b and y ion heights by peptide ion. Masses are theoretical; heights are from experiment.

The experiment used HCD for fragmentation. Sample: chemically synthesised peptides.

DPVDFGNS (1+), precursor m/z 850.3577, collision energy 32
-----
MZ=213.087|INT=32 b2+
MZ=220.093|INT=9 y2+
MZ=277.114|INT=6 y3+
MZ=312.155|INT=65 b3+
MZ=427.182|INT=100 b4+
MZ=574.251|INT=20 b5+
MZ=631.272|INT=16 b6+
-----

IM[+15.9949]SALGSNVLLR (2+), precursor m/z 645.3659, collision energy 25
-----
MZ=175.119|INT=12 y1+
MZ=261.127|INT=82 b2+
MZ=288.203|INT=12 y2+
MZ=348.159|INT=19 b3+
MZ=401.287|INT=10 y3+
MZ=419.196|INT=43 b4+
MZ=500.355|INT=3 y4+
MZ=532.280|INT=19 b5+
MZ=588.824|INT=25 y11++
MZ=614.398|INT=6 y5+
MZ=701.430|INT=15 y6+
MZ=758.452|INT=88 y7+
MZ=871.536|INT=47 y8+
MZ=889.445|INT=3 b9+
MZ=942.573|INT=16 y9+
MZ=1002.529|INT=1 b10+
MZ=1029.605|INT=100 y10+
MZ=1176.641|INT=3 y11+
-----

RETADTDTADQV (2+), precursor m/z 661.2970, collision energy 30
-----
MZ=246.145|INT=21 y2+
MZ=361.172|INT=17 y3+
MZ=445.696|INT=43 b8++
MZ=458.236|INT=15 b4+
MZ=538.728|INT=17 b10++
MZ=573.263|INT=38 b5+
MZ=674.310|INT=21 b6+
MZ=789.337|INT=92 b7+
MZ=890.385|INT=53 b8+
MZ=961.422|INT=100 b9+
MZ=1076.449|INT=100 b10+
MZ=1204.508|INT=11 b11+
-----

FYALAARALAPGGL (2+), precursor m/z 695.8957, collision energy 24
-----
MZ=189.123|INT=1 y2+
MZ=246.145|INT=2 y3+
MZ=311.139|INT=9 b2+
MZ=343.198|INT=100 y4+
MZ=382.176|INT=11 b3+
MZ=414.235|INT=34 y5+
MZ=495.260|INT=2 b4+
MZ=524.801|INT=2 b10++
MZ=566.297|INT=2 b5+
MZ=630.348|INT=2 b13++
MZ=754.457|INT=2 y8+
MZ=793.436|INT=2 b7+
MZ=825.494|INT=7 y9+
MZ=864.473|INT=2 b8+
MZ=896.531|INT=11 y10+
MZ=977.557|INT=30 b9+
MZ=1009.615|INT=5 y11+
MZ=1048.594|INT=82 b10+
MZ=1080.652|INT=10 y12+
-----

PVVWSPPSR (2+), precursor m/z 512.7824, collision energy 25
-----
MZ=175.119|INT=1 y1+
MZ=197.128|INT=79 b2+
MZ=296.197|INT=51 b3+
MZ=365.188|INT=3 y6++
MZ=414.722|INT=7 y7++
MZ=456.257|INT=40 y4+
MZ=464.256|INT=1 y8++
MZ=482.276|INT=11 b4+
MZ=543.289|INT=56 y5+
MZ=569.308|INT=13 b5+
MZ=729.368|INT=90 y6+
MZ=828.436|INT=100 y7+
MZ=927.505|INT=12 y8+
-----

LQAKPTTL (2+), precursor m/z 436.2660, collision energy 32
-----
MZ=132.102|INT=24 y1+
MZ=233.150|INT=26 y2+
MZ=242.150|INT=34 b2+
MZ=313.187|INT=8 b3+
MZ=334.197|INT=5 y3+
MZ=370.719|INT=21 b7++
MZ=379.724|INT=2 y7++
MZ=431.250|INT=100 y4+
MZ=559.345|INT=14 y5+
MZ=630.382|INT=36 y6+
MZ=639.382|INT=3 b6+
MZ=740.430|INT=8 b7+
MZ=758.441|INT=7 y7+
-----

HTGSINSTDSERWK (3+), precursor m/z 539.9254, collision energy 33
-----
MZ=147.113|INT=58 y1+
MZ=239.114|INT=42 b2+
MZ=245.150|INT=7 y3++
MZ=305.651|INT=8 b6++
MZ=309.672|INT=4 y4++
MZ=333.192|INT=10 y2+
MZ=349.167|INT=6 b7++
MZ=353.188|INT=42 y5++
MZ=383.167|INT=36 b4+
MZ=410.701|INT=13 y6++
MZ=461.225|INT=17 y7++
MZ=489.293|INT=19 y3+
MZ=496.251|INT=46 b5+
MZ=504.741|INT=23 y8++
MZ=561.762|INT=11 y9++
MZ=610.294|INT=48 b6+
MZ=618.336|INT=27 y4+
MZ=643.292|INT=11 b12++
MZ=690.331|INT=33 y12++
MZ=697.326|INT=14 b7+
MZ=705.368|INT=63 y5+
MZ=736.332|INT=5 b13++
MZ=740.855|INT=35 y13++
MZ=820.395|INT=100 y6+
MZ=913.401|INT=6 b9+
MZ=921.442|INT=43 y7+
MZ=1008.474|INT=35 y8+
MZ=1122.517|INT=17 y9+
-----

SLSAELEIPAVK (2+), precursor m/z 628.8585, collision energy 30
-----
MZ=147.113|INT=9 y1+
MZ=201.123|INT=50 b2+
MZ=246.181|INT=5 y2+
MZ=288.155|INT=18 b3+
MZ=317.218|INT=2 y3+
MZ=359.193|INT=3 b4+
MZ=414.271|INT=100 y4+
MZ=488.235|INT=6 b5+
MZ=527.355|INT=23 y5+
MZ=601.319|INT=1 b6+
MZ=656.398|INT=42 y6+
MZ=730.362|INT=12 b7+
MZ=769.482|INT=55 y7+
MZ=843.446|INT=5 b8+
MZ=898.524|INT=37 y8+
MZ=969.562|INT=28 y9+
MZ=1056.594|INT=72 y10+
-----

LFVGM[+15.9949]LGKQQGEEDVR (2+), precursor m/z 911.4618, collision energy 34
-----
MZ=175.119|INT=17 y1+
MZ=261.160|INT=43 b2+
MZ=274.187|INT=100 y2+
MZ=389.214|INT=9 y3+
MZ=417.250|INT=4 b4+
MZ=518.257|INT=11 y4+
MZ=544.770|INT=3 y9++
MZ=564.285|INT=6 b5+
MZ=573.281|INT=3 y10++
MZ=629.823|INT=5 y11++
MZ=647.299|INT=3 y5+
MZ=703.341|INT=4 y12++
MZ=704.321|INT=22 y6+
MZ=731.851|INT=13 y13++
MZ=781.386|INT=12 y14++
MZ=832.380|INT=20 y7+
MZ=854.920|INT=2 y15++
MZ=960.438|INT=33 y8+
MZ=990.544|INT=2 b9+
MZ=1088.533|INT=17 y9+
MZ=1145.555|INT=63 y10+
MZ=1258.639|INT=29 y11+
MZ=1462.695|INT=8 y13+
MZ=1548.736|INT=3 b14+
MZ=1561.764|INT=3 y14+
-----

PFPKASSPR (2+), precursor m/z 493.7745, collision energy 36
-----
MZ=175.119|INT=6 y1+
MZ=245.128|INT=15 b2+
MZ=272.172|INT=3 y2+
MZ=314.676|INT=4 b6++
MZ=323.188|INT=14 y6++
MZ=359.204|INT=2 y3+
MZ=371.714|INT=38 y7++
MZ=445.248|INT=8 y8++
MZ=446.236|INT=12 y4+
MZ=517.273|INT=54 y5+
MZ=628.345|INT=2 b6+
MZ=645.368|INT=26 y6+
MZ=742.421|INT=100 y7+
MZ=889.489|INT=4 y8+
-----

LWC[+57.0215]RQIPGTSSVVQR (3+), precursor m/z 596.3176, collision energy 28
-----
MZ=175.119|INT=9 y1+
MZ=300.171|INT=16 b2+
MZ=303.178|INT=6 y2+
MZ=372.684|INT=27 b5++
MZ=402.246|INT=15 y3+
MZ=429.226|INT=18 b6++
MZ=460.201|INT=1 b3+
MZ=465.754|INT=77 y9++
MZ=477.753|INT=3 b7++
MZ=501.314|INT=10 y4+
MZ=506.263|INT=3 b8++
MZ=522.296|INT=2 y10++
MZ=556.787|INT=5 b9++
MZ=588.346|INT=22 y5+
MZ=616.302|INT=4 b4+
MZ=664.376|INT=3 y12++
MZ=675.378|INT=33 y6+
MZ=744.391|INT=56 y13++
MZ=776.426|INT=12 y7+
MZ=833.448|INT=30 y8+
MZ=837.431|INT=18 y14++
MZ=857.445|INT=64 b6+
MZ=930.500|INT=100 y9+
MZ=1011.519|INT=4 b8+
MZ=1043.584|INT=1 y10+
MZ=1112.567|INT=2 b9+
-----

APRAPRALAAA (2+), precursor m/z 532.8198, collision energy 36
-----
MZ=161.092|INT=19 y2+
MZ=169.097|INT=5 b2+
MZ=232.129|INT=4 y3+
MZ=325.198|INT=24 b3+
MZ=360.717|INT=7 b7++
MZ=396.235|INT=5 b4+
MZ=417.259|INT=4 b8++
MZ=448.775|INT=6 y9++
MZ=452.777|INT=9 b9++
MZ=488.296|INT=12 b10++
MZ=497.301|INT=100 y10++
MZ=669.404|INT=23 y7+
MZ=740.441|INT=36 y8+
-----

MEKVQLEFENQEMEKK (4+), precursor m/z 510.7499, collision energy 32
-----
MZ=138.108|INT=7 y2++
MZ=147.113|INT=63 y1+
MZ=261.090|INT=49 b2+
MZ=268.149|INT=10 y4++
MZ=275.208|INT=95 y2+
MZ=308.660|INT=4 b5++
MZ=332.670|INT=5 y5++
MZ=365.202|INT=6 b6++
MZ=389.185|INT=19 b3+
MZ=394.854|INT=3 y9+++
MZ=396.700|INT=9 y6++
MZ=404.250|INT=35 y3+
MZ=429.723|INT=20 b7++
MZ=453.721|INT=35 y7++
MZ=475.562|INT=2 y11+++
MZ=488.254|INT=20 b4+
MZ=503.257|INT=22 b8++
MZ=518.242|INT=27 y8++
MZ=535.291|INT=100 y4+
MZ=567.779|INT=11 b9++
MZ=591.777|INT=70 y9++
MZ=593.970|INT=22 y14+++
MZ=616.312|INT=34 b5+
MZ=624.800|INT=8 b10++
MZ=636.984|INT=21 y15+++
MZ=656.298|INT=36 y10++
MZ=664.333|INT=82 y5+
MZ=688.829|INT=4 b11++
MZ=712.840|INT=27 y11++
MZ=729.396|INT=19 b6+
MZ=753.351|INT=2 b12++
MZ=776.869|INT=12 y12++
MZ=792.392|INT=22 y6+
MZ=826.403|INT=23 y13++
MZ=858.439|INT=22 b7+
MZ=906.435|INT=38 y7+
MZ=1005.507|INT=9 b8+
MZ=1035.478|INT=16 y8+
MZ=1134.550|INT=5 b9+
MZ=1182.546|INT=12 y9+
MZ=1311.589|INT=6 y10+
MZ=1424.673|INT=4 y11+
-----

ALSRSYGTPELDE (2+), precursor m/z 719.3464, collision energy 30
-----
MZ=148.060|INT=17 y1+
MZ=185.128|INT=6 b2+
MZ=263.087|INT=50 y2+
MZ=376.171|INT=14 y3+
MZ=428.262|INT=5 b4+
MZ=515.294|INT=3 b5+
MZ=531.764|INT=10 b10++
MZ=588.306|INT=5 b11++
MZ=602.267|INT=52 y5+
MZ=678.357|INT=14 b6+
MZ=735.378|INT=9 b7+
MZ=836.426|INT=100 b8+
MZ=1062.521|INT=65 b10+
MZ=1175.605|INT=20 b11+
MZ=1253.564|INT=4 y11+
MZ=1290.632|INT=6 b12+
-----